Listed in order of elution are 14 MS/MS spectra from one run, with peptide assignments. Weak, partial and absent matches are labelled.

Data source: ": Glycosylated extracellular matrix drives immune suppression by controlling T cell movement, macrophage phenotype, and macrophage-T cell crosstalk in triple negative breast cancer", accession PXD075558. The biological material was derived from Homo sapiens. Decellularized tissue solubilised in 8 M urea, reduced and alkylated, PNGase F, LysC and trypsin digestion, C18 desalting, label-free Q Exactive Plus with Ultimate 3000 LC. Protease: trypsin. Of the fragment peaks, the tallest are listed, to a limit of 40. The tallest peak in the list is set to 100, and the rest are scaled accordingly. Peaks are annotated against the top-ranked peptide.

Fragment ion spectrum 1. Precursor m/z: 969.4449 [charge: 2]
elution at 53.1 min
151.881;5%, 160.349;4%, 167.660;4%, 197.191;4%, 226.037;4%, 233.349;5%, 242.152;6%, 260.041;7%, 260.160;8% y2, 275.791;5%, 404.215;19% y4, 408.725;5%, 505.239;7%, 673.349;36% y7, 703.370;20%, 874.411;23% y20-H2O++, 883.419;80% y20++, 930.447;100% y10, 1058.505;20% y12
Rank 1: DGPP[+15.9949]GPAGNTGAP[+15.9949]GSP[+15.9949]GVSGP[+15.9949]K (prob. 35%); else none of these (prob. 65%)

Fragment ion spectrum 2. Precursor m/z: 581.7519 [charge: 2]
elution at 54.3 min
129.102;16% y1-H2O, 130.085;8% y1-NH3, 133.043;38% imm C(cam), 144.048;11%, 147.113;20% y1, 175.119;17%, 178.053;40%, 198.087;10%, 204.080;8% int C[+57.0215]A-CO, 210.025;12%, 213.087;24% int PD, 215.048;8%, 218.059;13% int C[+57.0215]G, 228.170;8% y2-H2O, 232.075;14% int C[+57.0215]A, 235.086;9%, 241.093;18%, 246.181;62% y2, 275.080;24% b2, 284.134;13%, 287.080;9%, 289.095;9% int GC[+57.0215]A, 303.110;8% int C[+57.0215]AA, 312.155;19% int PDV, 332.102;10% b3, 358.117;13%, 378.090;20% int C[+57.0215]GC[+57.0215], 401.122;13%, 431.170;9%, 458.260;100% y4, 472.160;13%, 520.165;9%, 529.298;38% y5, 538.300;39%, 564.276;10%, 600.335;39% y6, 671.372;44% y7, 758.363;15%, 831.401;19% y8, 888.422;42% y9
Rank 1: [+43.0058]-AC[+57.0215]GC[+57.0215]AAAPDVK (prob. 90%)
Mass error: -1.2 ppm
Source protein: Tenascin (TNC, P24821)

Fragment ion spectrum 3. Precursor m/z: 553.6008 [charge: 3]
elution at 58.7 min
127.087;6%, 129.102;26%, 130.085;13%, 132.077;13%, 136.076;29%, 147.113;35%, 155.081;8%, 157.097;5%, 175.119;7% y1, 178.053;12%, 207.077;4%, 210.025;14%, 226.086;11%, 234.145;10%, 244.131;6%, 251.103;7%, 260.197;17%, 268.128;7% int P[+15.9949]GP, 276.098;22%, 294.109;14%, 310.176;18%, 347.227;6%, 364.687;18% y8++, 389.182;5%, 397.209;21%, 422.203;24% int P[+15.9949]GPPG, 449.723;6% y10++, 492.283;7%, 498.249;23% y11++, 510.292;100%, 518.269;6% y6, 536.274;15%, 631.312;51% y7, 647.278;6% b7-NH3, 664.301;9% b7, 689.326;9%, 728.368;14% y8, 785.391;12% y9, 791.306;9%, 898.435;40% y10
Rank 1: NQP[+15.9949]GPPGPP[+15.9949]GPP[+15.9949]GSAGAR (prob. 20%); else NQPGPP[+15.9949]GPP[+15.9949]GPP[+15.9949]GSAGAR (prob. 20%); else none of these (prob. 60%)
The site of the modification is ambiguous.

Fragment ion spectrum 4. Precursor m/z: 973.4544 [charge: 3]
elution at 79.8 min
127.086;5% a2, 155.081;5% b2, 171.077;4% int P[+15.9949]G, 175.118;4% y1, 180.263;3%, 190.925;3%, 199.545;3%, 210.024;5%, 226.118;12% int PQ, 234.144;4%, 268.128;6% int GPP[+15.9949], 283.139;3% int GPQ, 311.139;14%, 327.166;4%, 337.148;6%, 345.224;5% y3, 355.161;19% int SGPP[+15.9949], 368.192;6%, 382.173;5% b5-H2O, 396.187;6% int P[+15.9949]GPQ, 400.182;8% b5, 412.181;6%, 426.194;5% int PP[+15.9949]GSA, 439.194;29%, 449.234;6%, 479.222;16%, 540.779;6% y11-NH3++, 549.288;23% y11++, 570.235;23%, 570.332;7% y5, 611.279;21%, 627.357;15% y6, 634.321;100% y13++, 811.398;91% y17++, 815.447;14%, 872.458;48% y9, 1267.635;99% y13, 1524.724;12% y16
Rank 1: GPTGSP[+15.9949]GTSGPP[+15.9949]GSAGPP[+15.9949]GSP[+15.9949]GPQGSTGPQGIR (prob. 35%); else none of these (prob. 65%)

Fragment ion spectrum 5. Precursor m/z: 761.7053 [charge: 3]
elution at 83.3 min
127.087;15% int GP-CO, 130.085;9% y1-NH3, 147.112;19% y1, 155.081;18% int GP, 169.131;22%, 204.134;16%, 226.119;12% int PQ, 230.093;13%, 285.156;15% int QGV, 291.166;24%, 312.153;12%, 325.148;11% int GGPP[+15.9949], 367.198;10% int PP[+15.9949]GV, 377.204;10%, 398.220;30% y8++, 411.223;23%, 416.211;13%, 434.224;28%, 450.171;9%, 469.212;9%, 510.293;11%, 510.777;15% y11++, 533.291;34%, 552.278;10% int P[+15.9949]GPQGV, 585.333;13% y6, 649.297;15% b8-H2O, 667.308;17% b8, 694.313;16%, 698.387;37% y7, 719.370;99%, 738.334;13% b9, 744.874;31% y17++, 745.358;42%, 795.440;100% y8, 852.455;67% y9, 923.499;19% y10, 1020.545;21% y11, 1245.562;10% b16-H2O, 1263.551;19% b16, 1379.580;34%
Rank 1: GEGGPP[+15.9949]GVAGPP[+15.9949]GGSGPAGPP[+15.9949]GPQGVK (prob. 35%); else none of these (prob. 65%)

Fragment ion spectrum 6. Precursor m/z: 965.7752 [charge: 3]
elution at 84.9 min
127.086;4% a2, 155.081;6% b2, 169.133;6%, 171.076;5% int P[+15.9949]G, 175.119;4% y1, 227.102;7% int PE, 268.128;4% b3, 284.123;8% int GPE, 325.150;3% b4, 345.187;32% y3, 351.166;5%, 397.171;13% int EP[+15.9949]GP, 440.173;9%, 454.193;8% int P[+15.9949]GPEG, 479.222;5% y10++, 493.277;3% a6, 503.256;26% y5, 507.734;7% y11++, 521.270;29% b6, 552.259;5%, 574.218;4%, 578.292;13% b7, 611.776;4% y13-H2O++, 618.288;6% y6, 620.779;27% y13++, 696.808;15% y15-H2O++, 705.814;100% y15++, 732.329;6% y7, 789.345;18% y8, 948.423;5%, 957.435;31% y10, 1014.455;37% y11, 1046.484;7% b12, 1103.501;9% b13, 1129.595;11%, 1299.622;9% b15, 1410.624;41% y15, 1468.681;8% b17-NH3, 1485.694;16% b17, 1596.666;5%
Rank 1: GPP[+15.9949]GPVGPP[+15.9949]GSNGPVGEP[+15.9949]GPEGPAGNDGTP[+15.9949]GR (prob. 70%); else none of these (prob. 30%)

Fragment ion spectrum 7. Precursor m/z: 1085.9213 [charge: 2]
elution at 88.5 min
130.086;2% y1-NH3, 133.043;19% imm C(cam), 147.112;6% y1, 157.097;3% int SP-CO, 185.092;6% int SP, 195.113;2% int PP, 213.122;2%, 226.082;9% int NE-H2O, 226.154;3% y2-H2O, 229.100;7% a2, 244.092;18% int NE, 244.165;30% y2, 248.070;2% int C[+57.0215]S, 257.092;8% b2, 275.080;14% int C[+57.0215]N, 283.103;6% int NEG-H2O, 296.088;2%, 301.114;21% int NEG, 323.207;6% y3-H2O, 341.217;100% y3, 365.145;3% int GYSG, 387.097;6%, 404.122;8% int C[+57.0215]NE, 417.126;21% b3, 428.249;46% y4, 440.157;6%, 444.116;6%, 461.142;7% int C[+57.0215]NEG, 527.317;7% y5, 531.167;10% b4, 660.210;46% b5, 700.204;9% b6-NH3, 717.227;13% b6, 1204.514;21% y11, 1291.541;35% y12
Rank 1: C[+39.9949]IC[+57.0215]NEGYSGEDC[+57.0215]SEVSPPK (prob. 75%); else none of these (prob. 25%)

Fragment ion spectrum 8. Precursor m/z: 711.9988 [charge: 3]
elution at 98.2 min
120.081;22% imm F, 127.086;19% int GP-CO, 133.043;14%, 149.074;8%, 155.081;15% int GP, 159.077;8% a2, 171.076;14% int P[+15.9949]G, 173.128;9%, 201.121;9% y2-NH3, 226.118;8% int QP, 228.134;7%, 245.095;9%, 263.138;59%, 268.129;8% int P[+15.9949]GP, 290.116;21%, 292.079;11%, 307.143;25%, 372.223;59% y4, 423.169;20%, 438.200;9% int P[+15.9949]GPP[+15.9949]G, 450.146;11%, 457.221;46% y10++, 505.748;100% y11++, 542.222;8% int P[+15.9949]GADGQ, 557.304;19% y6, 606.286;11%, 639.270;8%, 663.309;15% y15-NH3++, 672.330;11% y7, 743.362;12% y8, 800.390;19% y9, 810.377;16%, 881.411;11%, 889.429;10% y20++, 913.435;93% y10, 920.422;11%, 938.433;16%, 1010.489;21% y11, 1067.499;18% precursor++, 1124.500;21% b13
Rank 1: GEP[+15.9949]GPP[+15.9949]GPAGFAGPP[+15.9949]GADGQPGAK (prob. 30%); else none of these (prob. 70%)

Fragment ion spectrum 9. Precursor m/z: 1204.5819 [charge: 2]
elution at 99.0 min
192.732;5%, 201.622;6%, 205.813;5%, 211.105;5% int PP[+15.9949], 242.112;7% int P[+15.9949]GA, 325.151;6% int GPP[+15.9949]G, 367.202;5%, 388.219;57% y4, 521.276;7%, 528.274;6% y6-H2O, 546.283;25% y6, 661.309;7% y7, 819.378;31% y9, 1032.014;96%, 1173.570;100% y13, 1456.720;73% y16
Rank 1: GETGPP[+15.9949]GPVGSP[+15.9949]GLP[+15.9949]GAIGTDGTP[+15.9949]GAK (prob. 35%); else none of these (prob. 65%)

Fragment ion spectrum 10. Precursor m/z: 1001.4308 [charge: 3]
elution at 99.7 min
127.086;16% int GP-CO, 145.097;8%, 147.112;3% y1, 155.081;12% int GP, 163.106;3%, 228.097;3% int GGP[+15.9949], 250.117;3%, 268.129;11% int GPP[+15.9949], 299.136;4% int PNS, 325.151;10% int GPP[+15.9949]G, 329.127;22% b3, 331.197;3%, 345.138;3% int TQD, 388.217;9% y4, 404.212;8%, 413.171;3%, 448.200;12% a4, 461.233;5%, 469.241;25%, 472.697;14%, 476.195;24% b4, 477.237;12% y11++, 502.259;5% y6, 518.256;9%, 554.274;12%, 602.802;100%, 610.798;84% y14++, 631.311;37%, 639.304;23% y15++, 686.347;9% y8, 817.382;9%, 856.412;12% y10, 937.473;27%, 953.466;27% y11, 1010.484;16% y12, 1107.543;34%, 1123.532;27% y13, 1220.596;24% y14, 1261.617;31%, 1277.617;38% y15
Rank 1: C[+57.0215]PAFPNSC[+57.0215]TC[+57.0215]TQDSVGPP[+15.9949]GPP[+15.9949]GP[+15.9949]AGGP[+15.9949]GAK (prob. 20%); else C[+57.0215]PAFPNSC[+57.0215]TC[+57.0215]TQDSVGP[+15.9949]PGPP[+15.9949]GP[+15.9949]AGGP[+15.9949]GAK (prob. 15%); else none of these (prob. 65%)
The site of the modification is ambiguous.

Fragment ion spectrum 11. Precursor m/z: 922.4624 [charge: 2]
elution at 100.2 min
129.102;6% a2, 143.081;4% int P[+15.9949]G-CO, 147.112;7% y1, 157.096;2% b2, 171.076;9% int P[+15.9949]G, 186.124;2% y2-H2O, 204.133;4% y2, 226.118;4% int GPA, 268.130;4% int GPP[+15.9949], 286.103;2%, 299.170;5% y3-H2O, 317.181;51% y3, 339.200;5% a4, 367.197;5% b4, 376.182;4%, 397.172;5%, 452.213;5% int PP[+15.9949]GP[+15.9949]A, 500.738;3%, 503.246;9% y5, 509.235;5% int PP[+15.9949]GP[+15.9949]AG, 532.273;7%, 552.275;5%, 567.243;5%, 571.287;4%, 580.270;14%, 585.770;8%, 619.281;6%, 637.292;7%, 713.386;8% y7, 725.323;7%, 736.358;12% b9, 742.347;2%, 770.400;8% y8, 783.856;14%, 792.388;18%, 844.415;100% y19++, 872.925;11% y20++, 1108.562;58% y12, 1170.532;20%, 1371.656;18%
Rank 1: VGPP[+15.9949]GP[+15.9949]AGAP[+15.9949]GPAGPLGEP[+15.9949]GK (prob. 55%); else VGP[+15.9949]P[+15.9949]GPAGAP[+15.9949]GPAGPLGEP[+15.9949]GK (prob. 15%); else none of these (prob. 30%)
The site of the modification is ambiguous.

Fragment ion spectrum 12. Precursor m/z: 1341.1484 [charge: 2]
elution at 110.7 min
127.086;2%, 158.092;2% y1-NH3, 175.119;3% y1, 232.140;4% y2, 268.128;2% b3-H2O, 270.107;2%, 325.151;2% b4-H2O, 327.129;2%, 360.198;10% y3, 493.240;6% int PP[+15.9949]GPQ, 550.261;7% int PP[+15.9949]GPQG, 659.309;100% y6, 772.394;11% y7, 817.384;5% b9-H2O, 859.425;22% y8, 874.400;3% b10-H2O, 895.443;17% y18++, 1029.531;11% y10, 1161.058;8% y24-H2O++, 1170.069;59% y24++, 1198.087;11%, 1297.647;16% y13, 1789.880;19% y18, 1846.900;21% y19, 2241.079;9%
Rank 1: GDIGPP[+15.9949]GPQGPP[+15.9949]GPQGPNGLSIP[+15.9949]GEQGR (prob. 30%); else none of these (prob. 70%)

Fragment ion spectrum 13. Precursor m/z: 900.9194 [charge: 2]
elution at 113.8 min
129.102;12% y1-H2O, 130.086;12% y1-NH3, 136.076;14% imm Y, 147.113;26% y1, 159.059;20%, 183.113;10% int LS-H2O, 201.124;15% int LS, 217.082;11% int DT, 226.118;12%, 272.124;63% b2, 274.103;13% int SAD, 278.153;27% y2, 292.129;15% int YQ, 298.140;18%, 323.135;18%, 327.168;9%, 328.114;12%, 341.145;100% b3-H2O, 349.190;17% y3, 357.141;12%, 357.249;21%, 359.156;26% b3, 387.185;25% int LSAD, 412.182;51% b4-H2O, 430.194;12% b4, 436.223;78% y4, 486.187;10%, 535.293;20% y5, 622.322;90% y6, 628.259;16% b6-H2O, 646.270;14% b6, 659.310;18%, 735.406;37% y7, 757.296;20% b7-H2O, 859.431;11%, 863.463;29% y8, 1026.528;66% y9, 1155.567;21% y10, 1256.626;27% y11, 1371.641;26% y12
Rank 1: [+43.0058]-DLSADTEYQISVSAMK (prob. 85%); else none of these (prob. 15%)
Mass error: -0.3 ppm
Source protein: Collagen alpha-1(XII) chain (COL12A1, Q99715)

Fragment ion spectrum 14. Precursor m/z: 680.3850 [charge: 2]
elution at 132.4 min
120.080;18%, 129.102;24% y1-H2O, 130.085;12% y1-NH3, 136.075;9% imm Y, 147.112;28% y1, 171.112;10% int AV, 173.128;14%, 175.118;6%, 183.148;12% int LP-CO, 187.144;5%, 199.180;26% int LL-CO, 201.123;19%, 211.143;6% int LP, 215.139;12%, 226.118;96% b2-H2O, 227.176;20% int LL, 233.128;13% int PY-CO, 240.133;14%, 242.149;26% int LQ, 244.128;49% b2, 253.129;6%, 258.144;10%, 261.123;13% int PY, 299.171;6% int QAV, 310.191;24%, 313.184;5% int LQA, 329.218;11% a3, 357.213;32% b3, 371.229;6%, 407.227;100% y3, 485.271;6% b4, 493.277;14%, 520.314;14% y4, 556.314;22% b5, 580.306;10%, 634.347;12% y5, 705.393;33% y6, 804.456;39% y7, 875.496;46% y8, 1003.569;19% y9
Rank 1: [+43.0058]-SLLQAVANLPYK (prob. 90%)
Mass error: -0.3 ppm
Source protein: Collagen alpha-1(XII) chain (COL12A1, Q99715)